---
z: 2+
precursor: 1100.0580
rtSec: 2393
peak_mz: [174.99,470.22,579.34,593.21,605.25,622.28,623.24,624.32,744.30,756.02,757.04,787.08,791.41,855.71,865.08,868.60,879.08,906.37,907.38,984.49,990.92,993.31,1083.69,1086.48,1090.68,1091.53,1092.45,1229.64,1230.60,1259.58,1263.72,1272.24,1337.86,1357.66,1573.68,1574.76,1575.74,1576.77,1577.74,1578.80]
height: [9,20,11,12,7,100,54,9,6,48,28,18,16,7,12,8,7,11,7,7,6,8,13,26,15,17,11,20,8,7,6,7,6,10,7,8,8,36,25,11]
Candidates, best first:
1. TLNDAVEVKHADN[Deamidated]TLTFGPR, probability 85%
Calculated mass: 2198.0968 Da; Precursor mass error: +2.1 ppm; Bonds covered: 6 of 19; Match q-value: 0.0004; Neutral mass: 2198.101 Da; Order not fixed by the main ion series: T1-V8, A11-D12, T14-P19
Peak labels: y1+ = 174.99 | y7+ = 791.41 | y8+ = 906.37 | y10+ = 1092.45 | y11+ = 1229.64 | y12+ = 1357.66 | y8+ M+1 = 907.38 | y11+ M+1 = 1230.60

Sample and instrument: Protease: trypsin. Mass spectrometer: Orbitrap Fusion. Fragmentation method: HCD. Expect fragment mass errors of up to 0.5 m/z.